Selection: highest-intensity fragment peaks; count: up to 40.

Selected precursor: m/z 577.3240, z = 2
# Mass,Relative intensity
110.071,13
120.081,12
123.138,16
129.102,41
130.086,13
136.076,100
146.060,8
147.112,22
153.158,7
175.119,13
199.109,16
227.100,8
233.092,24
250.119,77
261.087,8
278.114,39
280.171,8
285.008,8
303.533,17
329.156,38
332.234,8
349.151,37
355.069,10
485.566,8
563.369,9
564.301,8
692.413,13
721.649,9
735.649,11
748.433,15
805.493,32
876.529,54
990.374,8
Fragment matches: 120.081: imm. F, 129.102: y1-H2O, 130.086: y1-NH3, 136.076: imm. Y, 147.112: y1, 250.119: a2, 261.087: b2-NH3, 278.114: b2, 349.151: b3, 563.369: y4, 692.413: y5, 805.493: y6, 876.529: y7
Proposed sequence: NYALELFRK
Confidence in the match: 0.99
Monoisotopic mass: 1152.6291 Da; Protein's organism: Pyrococcus furiosus; Order not fixed by the main ion series: N1-Y2, L6-R8

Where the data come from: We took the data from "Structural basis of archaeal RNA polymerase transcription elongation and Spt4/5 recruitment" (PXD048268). The specimen is from Pyrococcus furiosus. Sample details: material: His-tag affinity eluate from cell lysate; genotype: His-tagged rpoD (RNA polymerase subunit D); treatment: pulldown bait: His-tagged RNA polymerase; time: 12 hours growth; medium: half-strength SME with yeast extract, peptone, pyruvate; setting: 95 °C, anaerobic. Enzyme used for proteolysis: trypsin. Note that the instrument was Q Exactive HF.